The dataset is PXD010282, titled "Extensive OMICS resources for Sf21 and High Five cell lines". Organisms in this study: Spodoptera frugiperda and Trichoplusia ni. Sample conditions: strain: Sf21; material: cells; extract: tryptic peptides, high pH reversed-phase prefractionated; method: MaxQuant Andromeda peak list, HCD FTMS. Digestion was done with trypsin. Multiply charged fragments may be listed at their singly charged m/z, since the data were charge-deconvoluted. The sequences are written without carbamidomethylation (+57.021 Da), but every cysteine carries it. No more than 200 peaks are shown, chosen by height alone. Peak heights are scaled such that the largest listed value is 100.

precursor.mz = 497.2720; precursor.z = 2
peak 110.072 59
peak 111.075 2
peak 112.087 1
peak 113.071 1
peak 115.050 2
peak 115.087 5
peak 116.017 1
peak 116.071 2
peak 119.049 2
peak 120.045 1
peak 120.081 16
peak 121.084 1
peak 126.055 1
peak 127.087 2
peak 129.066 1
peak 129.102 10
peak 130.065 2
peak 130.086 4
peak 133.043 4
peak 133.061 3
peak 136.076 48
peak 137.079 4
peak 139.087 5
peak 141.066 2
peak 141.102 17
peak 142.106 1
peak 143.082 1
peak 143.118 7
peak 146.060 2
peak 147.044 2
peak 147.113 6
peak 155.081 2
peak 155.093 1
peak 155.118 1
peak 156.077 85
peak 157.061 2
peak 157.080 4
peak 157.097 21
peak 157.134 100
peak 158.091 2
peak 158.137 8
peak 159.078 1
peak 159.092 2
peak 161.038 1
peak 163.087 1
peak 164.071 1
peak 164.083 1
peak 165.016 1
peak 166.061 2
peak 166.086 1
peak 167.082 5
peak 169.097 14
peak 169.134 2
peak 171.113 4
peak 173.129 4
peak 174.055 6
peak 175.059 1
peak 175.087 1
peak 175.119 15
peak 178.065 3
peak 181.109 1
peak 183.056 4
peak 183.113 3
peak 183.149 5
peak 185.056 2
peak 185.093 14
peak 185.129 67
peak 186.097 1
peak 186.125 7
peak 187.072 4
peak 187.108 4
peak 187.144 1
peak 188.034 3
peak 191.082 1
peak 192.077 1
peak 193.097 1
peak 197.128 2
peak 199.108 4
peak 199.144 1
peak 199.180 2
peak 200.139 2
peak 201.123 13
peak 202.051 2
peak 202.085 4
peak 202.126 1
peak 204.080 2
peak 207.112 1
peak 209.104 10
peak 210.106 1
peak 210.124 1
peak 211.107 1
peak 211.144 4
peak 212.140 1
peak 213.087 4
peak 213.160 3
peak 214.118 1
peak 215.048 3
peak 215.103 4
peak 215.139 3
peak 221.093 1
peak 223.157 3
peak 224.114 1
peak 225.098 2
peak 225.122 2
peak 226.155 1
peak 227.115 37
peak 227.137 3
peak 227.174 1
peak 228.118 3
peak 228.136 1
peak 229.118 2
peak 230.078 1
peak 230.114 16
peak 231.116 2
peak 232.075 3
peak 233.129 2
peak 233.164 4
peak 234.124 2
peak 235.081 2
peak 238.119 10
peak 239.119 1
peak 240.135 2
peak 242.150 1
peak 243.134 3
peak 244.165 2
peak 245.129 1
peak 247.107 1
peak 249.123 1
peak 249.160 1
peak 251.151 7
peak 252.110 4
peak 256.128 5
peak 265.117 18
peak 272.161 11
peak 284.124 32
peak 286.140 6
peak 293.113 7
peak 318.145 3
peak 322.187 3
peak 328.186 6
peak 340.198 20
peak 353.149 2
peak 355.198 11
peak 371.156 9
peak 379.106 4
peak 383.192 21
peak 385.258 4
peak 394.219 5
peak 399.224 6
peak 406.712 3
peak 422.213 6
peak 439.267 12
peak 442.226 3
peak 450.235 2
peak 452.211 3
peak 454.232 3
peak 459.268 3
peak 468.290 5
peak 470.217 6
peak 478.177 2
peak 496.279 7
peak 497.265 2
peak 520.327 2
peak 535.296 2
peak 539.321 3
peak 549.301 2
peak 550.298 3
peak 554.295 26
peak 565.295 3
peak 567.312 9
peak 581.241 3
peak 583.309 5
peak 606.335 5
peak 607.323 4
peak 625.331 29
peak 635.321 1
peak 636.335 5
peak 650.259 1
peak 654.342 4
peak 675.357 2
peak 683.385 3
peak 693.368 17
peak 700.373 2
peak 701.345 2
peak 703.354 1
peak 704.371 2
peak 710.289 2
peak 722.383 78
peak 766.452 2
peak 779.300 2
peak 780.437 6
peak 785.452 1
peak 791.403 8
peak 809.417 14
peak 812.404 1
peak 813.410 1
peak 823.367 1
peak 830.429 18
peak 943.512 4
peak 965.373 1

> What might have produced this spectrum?
ALSPADVLAH - almost certain

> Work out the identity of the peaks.
110.072: Imm-H; 111.075: Imm-H M+1; 141.102: int(PA-CO); 142.106: int(PA-CO) M+1; 156.077: y1+; 157.080: y1+ M+1; 157.097: int(SP-CO); 157.134: a2+; 158.137: a2+ M+1; 159.078: int(AD-CO); 167.082: int(SP-H2O); 169.097: int(PA); 173.129: int(LS-CO); 183.113: int(LS-H2O); 185.093: int(SP); 185.129: b2+; 186.097: int(SP) M+1; 187.072: int(AD); 187.108: int(DV-CO); 201.123: int(LS); 202.126: int(LS) M+1; 209.104: y2-H2O+; 210.106: y2-H2O+ M+1; 213.160: int(VL); 215.103: int(DV); 227.115: y2+; 228.118: y2+ M+1; 238.119: int(SPA-H2O); 239.119: int(SPA-H2O) M+1; 244.165: a3+; 256.128: int(SPA); 272.161: b3+; 284.124: int(PAD); 286.140: int(ADV); 322.187: y3-H2O+; 328.186: int(DVL); 340.198: y3+; 371.156: int(SPAD); 383.192: int(PADV); 399.224: int(ADVL); 439.267: y4+; 496.279: int(PADVL); 554.295: y5+; 567.312: int(PADVLA); 607.323: y6-H2O+; 625.331: y6+; 636.335: b7-H2O+; 654.342: b7+; 704.371: y7-H2O+; 722.383: y7+; 791.403: y8-H2O+; 809.417: y8+

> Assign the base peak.
What appears at m/z 157.134 is a2+, namely the first 2 residues (AL), charge 1+, minus CO.

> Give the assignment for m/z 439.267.
Assignment for m/z 439.267: y4+, i.e. the last 4 residues (VLAH), charge 1+.

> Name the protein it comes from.
SFRICE_003851 (SFRICE_003851, A0A2H1VWP9, Spodoptera frugiperda), residues 488 to 497; it is shared, with other genes numbering 1.